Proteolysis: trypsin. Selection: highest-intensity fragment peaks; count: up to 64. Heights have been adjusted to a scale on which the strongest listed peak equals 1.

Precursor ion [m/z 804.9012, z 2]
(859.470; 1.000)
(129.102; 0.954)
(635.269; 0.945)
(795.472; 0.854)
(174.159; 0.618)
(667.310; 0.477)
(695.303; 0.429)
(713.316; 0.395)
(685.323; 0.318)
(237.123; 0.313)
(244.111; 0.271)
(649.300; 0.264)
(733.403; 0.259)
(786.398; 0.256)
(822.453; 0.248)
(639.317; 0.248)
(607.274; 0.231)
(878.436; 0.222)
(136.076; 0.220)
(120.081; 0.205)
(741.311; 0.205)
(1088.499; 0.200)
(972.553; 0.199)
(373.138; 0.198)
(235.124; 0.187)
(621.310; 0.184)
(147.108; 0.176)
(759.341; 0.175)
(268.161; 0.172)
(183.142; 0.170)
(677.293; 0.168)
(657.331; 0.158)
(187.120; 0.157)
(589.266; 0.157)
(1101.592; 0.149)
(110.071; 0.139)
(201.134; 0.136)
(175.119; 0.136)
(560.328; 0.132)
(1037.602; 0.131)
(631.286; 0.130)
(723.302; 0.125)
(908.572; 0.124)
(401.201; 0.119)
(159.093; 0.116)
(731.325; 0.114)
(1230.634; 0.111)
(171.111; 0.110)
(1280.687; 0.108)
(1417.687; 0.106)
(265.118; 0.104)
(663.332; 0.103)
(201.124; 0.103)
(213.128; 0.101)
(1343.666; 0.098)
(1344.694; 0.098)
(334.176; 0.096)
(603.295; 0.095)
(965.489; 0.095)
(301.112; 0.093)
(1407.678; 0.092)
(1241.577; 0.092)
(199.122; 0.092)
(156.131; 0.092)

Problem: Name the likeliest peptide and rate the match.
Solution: TYNEEIPVEM[Oxidation]LVR
Match confidence: confident, 99%

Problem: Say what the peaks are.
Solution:
- 175.119: y1+
- 859.470: y7+
- 972.553: y8+
- 1101.592: y9+
- 1230.634: y10+
- 1344.694: y11+
- 265.118: b2+
- 795.472: y7-CH4SO+
- 1037.602: y9-CH4SO+
- 1280.687: y11-CH4SO+
- 237.123: a2+
- 136.076: imm Y

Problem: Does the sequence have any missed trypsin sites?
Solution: None.

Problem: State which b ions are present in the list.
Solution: b2.